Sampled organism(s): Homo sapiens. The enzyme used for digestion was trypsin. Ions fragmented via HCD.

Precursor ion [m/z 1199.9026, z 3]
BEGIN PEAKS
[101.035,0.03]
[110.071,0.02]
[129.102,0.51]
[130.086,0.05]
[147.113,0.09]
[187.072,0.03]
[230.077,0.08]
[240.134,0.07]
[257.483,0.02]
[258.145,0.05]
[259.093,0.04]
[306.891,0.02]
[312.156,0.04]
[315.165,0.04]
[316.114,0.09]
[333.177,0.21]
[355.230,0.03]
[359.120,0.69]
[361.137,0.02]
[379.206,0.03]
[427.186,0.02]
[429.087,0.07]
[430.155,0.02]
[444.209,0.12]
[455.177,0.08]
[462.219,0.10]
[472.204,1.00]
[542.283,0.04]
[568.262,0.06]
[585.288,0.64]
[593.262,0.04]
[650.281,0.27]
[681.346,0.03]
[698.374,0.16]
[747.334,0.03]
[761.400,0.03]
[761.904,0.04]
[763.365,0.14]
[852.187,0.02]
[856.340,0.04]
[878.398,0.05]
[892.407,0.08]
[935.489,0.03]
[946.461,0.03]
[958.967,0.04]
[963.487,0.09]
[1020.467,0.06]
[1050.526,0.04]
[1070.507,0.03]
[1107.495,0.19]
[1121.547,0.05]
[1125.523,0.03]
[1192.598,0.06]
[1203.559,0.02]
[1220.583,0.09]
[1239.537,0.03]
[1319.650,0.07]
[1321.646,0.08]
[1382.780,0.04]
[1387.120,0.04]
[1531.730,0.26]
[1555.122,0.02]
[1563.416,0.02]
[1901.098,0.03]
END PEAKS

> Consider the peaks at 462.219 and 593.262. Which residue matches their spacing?
The interval measures 131.043 and matches methionine (M), residue mass 131.040.

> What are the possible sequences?
[Carbamyl]-GEEILIQHSAAETSGDAGEKPDVLSQELGMEGEK (confidence 99%)

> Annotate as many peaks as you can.
b4 = 472.204 | b3 = 359.120 | b5 = 585.288 | y1-18 = 129.102 | y6 = 650.281 | y14 = 1531.730 | y3 = 333.177 | y10 = 1107.495 | b6 = 698.374 | y7 = 763.365 | y4-18 = 444.209 | y4 = 462.219 | y1 = 147.113 | b8 = 963.487 | int(EGE) = 316.114 | y11 = 1220.583 | y8 = 892.407 | b12 = 1321.646 | b2 = 230.077 | y12 = 1319.650 | b11 = 1192.598 | y9 = 1020.467 | y1-17 = 130.086 | y2-18 = 258.145 | int(EE) = 259.093 | y18^2+ = 958.967 | b9 = 1050.526 | y3-18 = 315.165 | int(PDV) = 312.156 | y5 = 593.262 | int(DA) = 187.072 | b1 = 101.035 | a8 = 935.489 | b8-17 = 946.461 | int(IQH) = 379.206 | int(TSGD) = 361.137 | y23^2+ = 1203.559 | imm(H) = 110.071

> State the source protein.
Nesprin-1 (SYNE1, Q8NF91), residues 6255 to 6288.

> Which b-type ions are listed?
b1, b2, b3, b4, b5, b6, b8, b9, b11 and b12.

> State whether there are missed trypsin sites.
Missed cleavages: none.